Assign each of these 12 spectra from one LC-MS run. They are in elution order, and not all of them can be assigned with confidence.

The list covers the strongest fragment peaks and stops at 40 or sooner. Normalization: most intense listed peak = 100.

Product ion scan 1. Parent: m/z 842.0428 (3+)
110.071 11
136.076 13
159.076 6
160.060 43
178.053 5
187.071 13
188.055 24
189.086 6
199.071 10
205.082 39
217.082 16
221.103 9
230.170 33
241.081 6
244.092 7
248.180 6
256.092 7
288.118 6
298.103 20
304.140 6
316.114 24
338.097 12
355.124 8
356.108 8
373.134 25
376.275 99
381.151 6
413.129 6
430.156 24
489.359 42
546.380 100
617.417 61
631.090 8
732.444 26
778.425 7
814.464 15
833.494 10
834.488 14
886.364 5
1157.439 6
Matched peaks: none made
Peptide: not identified

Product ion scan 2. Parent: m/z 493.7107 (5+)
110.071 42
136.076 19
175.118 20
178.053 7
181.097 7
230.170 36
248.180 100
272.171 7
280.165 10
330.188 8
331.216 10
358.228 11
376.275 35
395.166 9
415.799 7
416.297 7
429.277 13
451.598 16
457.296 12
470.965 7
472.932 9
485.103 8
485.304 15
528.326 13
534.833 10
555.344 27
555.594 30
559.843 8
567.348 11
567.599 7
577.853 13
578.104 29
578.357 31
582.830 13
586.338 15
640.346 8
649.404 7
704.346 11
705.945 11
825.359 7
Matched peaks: none made
Peptide: no confident match

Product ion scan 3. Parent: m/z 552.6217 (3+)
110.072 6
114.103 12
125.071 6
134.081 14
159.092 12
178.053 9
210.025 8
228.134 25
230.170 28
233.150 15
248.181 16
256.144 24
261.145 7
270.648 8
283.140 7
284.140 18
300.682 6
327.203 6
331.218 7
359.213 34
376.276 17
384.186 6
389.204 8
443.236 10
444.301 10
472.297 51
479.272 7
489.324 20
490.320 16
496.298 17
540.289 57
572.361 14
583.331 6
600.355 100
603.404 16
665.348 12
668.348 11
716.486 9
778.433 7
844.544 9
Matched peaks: none made
Peptide: not identified

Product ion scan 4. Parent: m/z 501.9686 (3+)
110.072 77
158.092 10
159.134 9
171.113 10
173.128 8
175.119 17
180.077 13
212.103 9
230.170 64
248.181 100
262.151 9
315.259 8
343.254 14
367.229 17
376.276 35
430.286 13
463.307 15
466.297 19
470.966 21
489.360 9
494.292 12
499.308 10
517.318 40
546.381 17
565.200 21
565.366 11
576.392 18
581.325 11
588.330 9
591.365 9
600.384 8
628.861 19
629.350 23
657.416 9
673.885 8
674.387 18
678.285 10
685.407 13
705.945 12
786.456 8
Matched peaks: none made
Peptide: no confident match

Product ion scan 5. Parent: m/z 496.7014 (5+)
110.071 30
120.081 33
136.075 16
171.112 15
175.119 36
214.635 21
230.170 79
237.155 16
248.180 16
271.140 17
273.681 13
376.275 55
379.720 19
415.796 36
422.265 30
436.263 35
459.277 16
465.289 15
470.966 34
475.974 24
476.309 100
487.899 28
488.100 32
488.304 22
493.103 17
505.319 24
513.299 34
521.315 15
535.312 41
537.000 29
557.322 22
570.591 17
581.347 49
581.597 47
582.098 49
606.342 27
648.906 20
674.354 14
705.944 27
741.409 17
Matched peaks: none made
Peptide: unassigned

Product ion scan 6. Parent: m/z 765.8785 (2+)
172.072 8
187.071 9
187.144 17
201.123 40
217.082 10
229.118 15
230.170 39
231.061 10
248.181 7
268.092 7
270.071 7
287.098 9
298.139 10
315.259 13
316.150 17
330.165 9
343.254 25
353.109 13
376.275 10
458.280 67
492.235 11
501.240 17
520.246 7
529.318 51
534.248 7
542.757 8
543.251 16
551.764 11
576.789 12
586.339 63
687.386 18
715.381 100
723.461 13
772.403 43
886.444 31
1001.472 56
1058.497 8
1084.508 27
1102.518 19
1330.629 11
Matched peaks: none made
Peptide: no confident match

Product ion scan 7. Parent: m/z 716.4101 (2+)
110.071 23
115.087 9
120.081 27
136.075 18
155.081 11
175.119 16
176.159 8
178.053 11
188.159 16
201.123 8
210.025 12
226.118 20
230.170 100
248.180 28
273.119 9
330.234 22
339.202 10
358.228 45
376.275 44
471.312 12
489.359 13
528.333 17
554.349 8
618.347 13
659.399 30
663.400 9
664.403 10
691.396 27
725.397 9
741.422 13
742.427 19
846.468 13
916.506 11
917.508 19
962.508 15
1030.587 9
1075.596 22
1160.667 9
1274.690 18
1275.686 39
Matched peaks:
mz,ion
741.422,y7
358.228,b1 +(tmt)-Q
471.312,b2 +L
528.333,b3 +G
691.396,b4 +Y
916.506,b7 +PGA
273.119,y2-NH3
330.234,a1
663.400,a4
226.118,internal PGA
339.202,internal PGAL
136.075,Y immonium
230.170,intact tag
Peptide: (tmt)-QLGYPGALLRD (80%)

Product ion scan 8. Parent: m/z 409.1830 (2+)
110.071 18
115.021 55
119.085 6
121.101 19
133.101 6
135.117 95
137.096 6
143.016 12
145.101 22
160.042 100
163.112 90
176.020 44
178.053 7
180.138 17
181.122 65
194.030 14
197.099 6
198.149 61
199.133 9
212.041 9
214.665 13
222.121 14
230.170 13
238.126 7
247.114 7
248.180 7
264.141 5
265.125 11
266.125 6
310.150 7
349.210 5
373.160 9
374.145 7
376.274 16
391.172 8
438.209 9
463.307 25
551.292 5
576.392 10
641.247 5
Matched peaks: none made
Peptide: unknown

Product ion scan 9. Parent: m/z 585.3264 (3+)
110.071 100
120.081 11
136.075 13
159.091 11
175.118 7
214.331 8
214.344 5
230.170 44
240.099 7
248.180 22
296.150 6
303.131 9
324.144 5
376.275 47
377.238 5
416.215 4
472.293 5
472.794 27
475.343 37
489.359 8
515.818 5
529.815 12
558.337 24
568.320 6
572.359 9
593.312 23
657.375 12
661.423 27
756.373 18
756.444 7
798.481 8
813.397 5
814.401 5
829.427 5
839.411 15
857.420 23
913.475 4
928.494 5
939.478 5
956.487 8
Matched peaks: none made
Peptide: unidentified

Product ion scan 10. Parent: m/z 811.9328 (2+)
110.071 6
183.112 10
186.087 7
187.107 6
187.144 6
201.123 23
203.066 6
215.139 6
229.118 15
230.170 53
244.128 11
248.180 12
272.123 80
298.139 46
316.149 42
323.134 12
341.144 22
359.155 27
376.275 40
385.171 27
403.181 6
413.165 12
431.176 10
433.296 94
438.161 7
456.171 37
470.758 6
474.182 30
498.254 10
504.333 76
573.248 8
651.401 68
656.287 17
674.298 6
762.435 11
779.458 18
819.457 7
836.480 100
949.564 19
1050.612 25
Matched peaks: none made
Peptide: not identified

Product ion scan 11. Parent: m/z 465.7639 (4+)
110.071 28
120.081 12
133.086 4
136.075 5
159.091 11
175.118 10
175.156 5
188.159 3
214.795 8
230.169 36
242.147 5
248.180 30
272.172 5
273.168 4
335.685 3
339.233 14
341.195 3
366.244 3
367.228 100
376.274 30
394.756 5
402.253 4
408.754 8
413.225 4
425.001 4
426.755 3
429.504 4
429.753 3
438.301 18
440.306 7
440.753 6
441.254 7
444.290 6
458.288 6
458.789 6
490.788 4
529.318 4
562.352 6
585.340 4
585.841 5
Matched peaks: none made
Peptide: unknown

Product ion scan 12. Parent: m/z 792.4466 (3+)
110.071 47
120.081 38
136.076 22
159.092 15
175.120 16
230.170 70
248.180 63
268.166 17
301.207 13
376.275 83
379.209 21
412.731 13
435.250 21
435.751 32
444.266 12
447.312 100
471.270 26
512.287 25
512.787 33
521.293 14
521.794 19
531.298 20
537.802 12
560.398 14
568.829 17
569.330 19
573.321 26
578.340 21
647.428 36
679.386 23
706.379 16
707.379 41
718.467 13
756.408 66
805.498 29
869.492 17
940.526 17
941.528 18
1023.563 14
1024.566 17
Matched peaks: none made
Peptide: unknown

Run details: The digesting enzyme was trypsin.